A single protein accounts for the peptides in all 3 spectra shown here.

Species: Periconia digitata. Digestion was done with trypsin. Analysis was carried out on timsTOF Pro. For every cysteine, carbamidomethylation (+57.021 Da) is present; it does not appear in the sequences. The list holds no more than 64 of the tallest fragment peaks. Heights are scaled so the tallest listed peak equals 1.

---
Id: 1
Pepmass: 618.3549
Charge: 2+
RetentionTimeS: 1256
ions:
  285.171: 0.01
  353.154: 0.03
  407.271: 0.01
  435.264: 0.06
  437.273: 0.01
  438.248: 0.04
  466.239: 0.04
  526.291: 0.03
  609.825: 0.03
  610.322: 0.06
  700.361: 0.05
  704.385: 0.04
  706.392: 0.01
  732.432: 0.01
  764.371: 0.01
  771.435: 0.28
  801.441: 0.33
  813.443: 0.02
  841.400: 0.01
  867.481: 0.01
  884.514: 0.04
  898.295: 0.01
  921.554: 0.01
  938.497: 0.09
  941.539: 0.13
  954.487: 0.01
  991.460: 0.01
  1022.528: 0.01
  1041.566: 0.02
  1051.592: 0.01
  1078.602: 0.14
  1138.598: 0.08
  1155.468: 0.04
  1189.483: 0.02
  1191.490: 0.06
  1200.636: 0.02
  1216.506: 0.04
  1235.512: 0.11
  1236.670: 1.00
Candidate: ALLHPSIISER
Probability correct: 99%
Assigned peaks:
y7 801.44
y8 938.50
b4 435.26
y6 704.39
y9++ 526.29
b7 732.43
a4 407.27
y9 1051.59

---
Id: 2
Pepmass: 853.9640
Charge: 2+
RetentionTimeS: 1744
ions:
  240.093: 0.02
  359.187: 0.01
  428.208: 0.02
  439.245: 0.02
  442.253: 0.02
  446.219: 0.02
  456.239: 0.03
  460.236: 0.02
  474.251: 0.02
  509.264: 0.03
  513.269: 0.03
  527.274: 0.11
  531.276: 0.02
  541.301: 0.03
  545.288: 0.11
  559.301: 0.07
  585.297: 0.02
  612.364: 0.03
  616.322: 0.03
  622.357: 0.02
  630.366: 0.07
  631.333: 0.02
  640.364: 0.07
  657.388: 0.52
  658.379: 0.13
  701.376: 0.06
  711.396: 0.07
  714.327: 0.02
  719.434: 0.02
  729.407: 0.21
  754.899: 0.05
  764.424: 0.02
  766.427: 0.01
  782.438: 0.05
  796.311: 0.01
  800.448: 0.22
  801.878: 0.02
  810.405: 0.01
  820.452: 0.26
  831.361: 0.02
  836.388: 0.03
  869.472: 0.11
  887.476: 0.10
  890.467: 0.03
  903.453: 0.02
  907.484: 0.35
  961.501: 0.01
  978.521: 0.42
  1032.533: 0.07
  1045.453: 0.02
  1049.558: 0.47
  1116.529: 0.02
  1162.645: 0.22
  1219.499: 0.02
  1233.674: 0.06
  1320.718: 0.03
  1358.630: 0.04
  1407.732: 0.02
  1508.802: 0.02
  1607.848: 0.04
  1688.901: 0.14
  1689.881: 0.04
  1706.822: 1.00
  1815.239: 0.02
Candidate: VVTSSALAASYPSINVK
Probability correct: 99%
Assigned peaks:
y6 657.39
y10 1049.56
y9 978.52
y8 907.48
y7 820.45
y11 1162.65
b9 800.45
b8 729.41
b7 658.38
b6 545.29
b10-H2O 869.47
b6-H2O 527.27
b10 887.48
b8-H2O 711.40
b11-H2O 1032.53
b7-H2O 640.36
y12 1233.67
b9-H2O 782.44
y15++ 754.90
y16 1607.85
b5-H2O 456.24
y8-NH3 890.47
y13 1320.72
y15 1508.80
y14 1407.73
b5 474.25
y9-NH3 961.50

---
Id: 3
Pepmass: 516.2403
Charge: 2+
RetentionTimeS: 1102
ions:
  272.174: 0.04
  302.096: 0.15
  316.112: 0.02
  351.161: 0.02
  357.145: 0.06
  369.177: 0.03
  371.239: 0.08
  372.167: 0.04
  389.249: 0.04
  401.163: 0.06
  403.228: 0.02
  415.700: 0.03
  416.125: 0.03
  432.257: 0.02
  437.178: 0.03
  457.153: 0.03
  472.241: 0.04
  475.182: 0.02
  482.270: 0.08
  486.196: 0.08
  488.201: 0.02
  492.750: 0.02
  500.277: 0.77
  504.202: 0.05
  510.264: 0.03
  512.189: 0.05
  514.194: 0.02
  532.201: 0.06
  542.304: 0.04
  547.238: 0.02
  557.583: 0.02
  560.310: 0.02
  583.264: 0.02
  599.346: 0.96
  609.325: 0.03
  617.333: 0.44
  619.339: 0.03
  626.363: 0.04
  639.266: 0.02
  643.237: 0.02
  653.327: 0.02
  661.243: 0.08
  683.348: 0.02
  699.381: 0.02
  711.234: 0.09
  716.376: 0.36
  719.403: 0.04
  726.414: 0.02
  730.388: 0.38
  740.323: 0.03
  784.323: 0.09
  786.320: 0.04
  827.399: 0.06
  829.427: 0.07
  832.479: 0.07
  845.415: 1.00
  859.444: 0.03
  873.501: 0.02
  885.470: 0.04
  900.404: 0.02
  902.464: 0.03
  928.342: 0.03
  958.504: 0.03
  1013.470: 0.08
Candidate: GEDMVEVPR
Probability correct: 99%
Assigned peaks:
y7 845.42
y5 599.35
y4 500.28
y6 730.39
b3 302.10
y4-H2O 482.27
y3 371.24
b6 661.24
y7-H2O 827.40
b5 532.20
y2 272.17
b5-H2O 514.19
b6-H2O 643.24
internal EDMV 475.18

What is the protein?
NAD-dependent epimerase/dehydratase domain-containing protein (PDIGIT_LOCUS13286, A0A9W4XW06).

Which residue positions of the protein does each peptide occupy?
VVTSSALAASYPSINVK (131-147), ALLHPSIISER (262-272), GEDMVEVPR (306-314).

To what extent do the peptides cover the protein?
11% of the protein: 37 of 345 residues.